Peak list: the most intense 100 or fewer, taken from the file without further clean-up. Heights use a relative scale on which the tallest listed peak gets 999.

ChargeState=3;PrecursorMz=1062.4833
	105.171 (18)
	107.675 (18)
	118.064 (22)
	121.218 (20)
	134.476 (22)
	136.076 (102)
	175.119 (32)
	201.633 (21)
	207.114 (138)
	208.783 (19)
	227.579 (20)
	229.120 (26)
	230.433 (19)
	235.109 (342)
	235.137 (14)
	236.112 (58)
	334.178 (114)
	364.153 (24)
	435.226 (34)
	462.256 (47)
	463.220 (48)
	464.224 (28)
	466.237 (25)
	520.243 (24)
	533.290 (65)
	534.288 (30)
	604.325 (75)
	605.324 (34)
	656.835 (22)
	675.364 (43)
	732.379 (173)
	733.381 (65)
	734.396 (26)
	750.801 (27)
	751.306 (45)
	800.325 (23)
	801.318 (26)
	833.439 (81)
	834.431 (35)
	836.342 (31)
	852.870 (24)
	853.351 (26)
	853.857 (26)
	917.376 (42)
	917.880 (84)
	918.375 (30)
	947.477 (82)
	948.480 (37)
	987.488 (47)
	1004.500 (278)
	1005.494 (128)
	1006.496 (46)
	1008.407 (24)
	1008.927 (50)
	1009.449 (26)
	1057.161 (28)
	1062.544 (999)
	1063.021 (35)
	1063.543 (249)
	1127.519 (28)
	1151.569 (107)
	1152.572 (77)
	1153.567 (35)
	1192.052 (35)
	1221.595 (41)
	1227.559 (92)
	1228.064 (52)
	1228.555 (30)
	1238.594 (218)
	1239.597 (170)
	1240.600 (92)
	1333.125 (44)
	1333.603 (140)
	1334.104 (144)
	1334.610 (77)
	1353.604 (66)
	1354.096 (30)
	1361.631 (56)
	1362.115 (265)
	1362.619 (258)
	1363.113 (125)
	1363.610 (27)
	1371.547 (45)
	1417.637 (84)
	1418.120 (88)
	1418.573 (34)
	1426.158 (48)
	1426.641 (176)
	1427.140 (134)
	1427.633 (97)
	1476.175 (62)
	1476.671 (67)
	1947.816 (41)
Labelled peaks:
imm. Y: 136.076
y1: 175.119
a2: 207.114
int VE: 229.120
b2: 235.109
b2 13C: 236.112
b3: 334.178
a4: 435.226
y4: 462.256
b4: 463.220
b4 13C: 464.224
b5: 520.243
y5: 533.290
y5 13C: 534.288
y6: 604.325
y6 13C: 605.324
y7: 675.364
y8: 732.379
y8 13C: 733.381
y9: 833.439
b15²⁺: 853.351
b15²⁺ 13C: 853.857
b16²⁺: 917.880
b16²⁺ 13C: 918.375
y10: 947.477
y10 13C: 948.480
y11-NH3: 987.488
y11: 1004.500
b18-H2O²⁺: 1008.927
y21²⁺: 1127.519
y12: 1151.569
y12 13C: 1152.572
y12 13C2: 1153.567
y22²⁺: 1192.052
y13-NH3: 1221.595
y23²⁺: 1227.559
y23²⁺ 13C: 1228.064
y13: 1238.594
y13 13C: 1239.597
y13 13C2: 1240.600
y25²⁺: 1333.603
y25²⁺ 13C: 1334.104
y25²⁺ 13C2: 1334.610
y26-NH3²⁺: 1353.604
y26-NH3²⁺ 13C: 1354.096
y26²⁺: 1362.115
y26²⁺ 13C: 1362.619
y26²⁺ 13C2: 1363.113
y26²⁺ 13C3: 1363.610
y27-H2O²⁺: 1417.637
y27-NH3²⁺: 1418.120
y27²⁺: 1426.641
y27²⁺ 13C: 1427.140
y27²⁺ 13C2: 1427.633
y28²⁺: 1476.175
y28²⁺ 13C: 1476.671
b17: 1947.816
Leading candidate: YAVEGPDAEQ[Deamidated]REEDDEISFGNTGAAAGMVR [90%]
Modified residues: deamidation on Q10
Elemental formula: C132H201N37O53S
Calculated monoisotopic mass: 3184.3891 Da
Mass error: +12.2 ppm
Intensity explained: 68%
Backbone bonds with an ion: 20 of 29
Protein: ATP-dependent RNA helicase CshA (DEACI_0370, A0A8S0Y3W4)
Residues: 427-456
Measured neutral mass: 3184.428 Da

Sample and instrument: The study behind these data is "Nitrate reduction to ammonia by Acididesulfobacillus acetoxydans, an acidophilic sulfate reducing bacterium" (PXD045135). Species sampled: Acididesulfobacillus acetoxydans. Conditions of this sample: strain: DSM 29876; material: cells; medium: anoxic basal medium with glycerol and yeast extract; time: mid-exponential phase; treatment: nitrate as electron acceptor (20 mM nitrate). For digestion, trypsin was used. Acquired on Orbitrap Exploris 480 with HCD.